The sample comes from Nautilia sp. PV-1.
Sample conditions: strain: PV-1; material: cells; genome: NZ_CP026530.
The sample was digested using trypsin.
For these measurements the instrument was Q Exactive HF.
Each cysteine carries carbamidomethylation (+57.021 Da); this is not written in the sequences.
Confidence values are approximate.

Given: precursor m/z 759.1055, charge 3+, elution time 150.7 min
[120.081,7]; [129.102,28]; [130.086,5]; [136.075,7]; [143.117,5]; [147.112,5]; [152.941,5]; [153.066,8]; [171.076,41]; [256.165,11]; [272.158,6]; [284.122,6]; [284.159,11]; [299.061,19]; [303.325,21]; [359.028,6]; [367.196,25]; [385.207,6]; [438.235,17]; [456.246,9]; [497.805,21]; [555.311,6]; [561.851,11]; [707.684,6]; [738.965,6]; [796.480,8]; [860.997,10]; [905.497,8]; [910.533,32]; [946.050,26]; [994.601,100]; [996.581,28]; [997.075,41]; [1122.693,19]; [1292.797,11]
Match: [Acetyl]-AGITAVEDALGIKPPLNALLTR [very low]
Fragment ions: 994.601 [y9], 171.076 [b2], 997.075 [y19^2+ 13C], 910.533 [y17^2+], 996.581 [y19^2+], 946.050 [y18^2+], 367.196 [b4-18], 497.805 [y9^2+], 1122.693 [y10], 438.235 [b5-18], 1292.797 [y12], 561.851 [y10^2+], 284.159 [b3], 256.165 [a3], 860.997 [y16^2+], 456.246 [b5], 153.066 [b2-18], 796.480 [y15^2+], 385.207 [b4], 555.311 [b6], 738.965 [y14^2+], 272.158 [int. GIT]